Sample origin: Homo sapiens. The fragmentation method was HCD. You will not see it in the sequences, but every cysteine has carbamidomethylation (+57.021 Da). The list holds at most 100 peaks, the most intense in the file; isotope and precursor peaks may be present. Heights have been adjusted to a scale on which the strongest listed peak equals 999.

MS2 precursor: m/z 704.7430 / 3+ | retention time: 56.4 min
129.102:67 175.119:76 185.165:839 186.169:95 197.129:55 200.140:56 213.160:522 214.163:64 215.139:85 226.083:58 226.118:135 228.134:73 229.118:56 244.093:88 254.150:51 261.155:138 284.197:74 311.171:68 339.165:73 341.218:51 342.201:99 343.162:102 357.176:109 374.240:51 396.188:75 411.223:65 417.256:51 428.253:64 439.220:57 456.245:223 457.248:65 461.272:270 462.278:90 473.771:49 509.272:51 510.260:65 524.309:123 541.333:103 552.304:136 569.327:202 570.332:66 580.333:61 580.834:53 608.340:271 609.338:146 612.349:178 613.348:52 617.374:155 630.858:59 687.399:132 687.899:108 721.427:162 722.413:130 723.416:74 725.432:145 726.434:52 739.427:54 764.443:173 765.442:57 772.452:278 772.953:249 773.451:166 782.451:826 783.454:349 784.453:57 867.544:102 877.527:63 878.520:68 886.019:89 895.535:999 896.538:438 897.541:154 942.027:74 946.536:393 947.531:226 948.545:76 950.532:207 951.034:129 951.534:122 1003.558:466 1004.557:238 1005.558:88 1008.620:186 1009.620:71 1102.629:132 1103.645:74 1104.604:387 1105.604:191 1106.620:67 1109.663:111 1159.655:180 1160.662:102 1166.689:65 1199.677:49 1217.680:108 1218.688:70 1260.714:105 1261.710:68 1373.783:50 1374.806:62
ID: RIVENLGILTGPQLFSLNK [99%]
Calculated mass: 2111.2103 Da
Mass error: -1.5 ppm
Matched intensity: 72%
Taxon: Homo sapiens
Neutral mass: 2111.207 Da
Assigned peaks:
ion	m/z
b8	895.535
internal-IV-CO	185.165
b7	782.451
internal-IV	213.160
y9	1003.558
b8 M+1	896.538
y8	946.536
y10	1104.604
b7 M+1	783.454
y5	608.340
y4	461.272
y9 M+1	1004.557
y8 M+1	947.531
internal-IVEN	456.245
y10 M+1	1105.604
b9	1008.620
b5	612.349
b7-H2O	764.443
y6	721.427
b8 M+2	897.541
y5 M+1	609.338
b6	725.432
y2	261.155
internal-PQ	226.118
b13-H2O++	687.399
b10	1109.663
internal-ENL	357.176
y11	1217.680
b13-H2O++ M+1	687.899
internal-VEN	343.162
a8	867.544
internal-IVE	342.201
internal-IV-CO M+1	186.169
y4 M+1	462.278
internal-EN	244.093
y9 M+2	1005.558
internal-LT	215.139
internal-LGI	284.197
internal-ENL-H2O	339.165
internal-NL	228.134
b9 M+1	1009.620
y11 M+1	1218.688
y1-H2O	129.102
b11	1166.689
internal-IVEN M+1	457.248
internal-IV M+1	214.163
b8-H2O	877.527
internal-EN-H2O	226.083
b7 M+2	784.453
b7-H2O M+1	765.442
internal-NL-CO	200.140
internal-VE	229.118
internal-LT-H2O	197.129
b5 M+1	613.348
b6 M+1	726.434
y3	374.240
b13-H2O	1373.783
y8++	473.771
y11-H2O	1199.677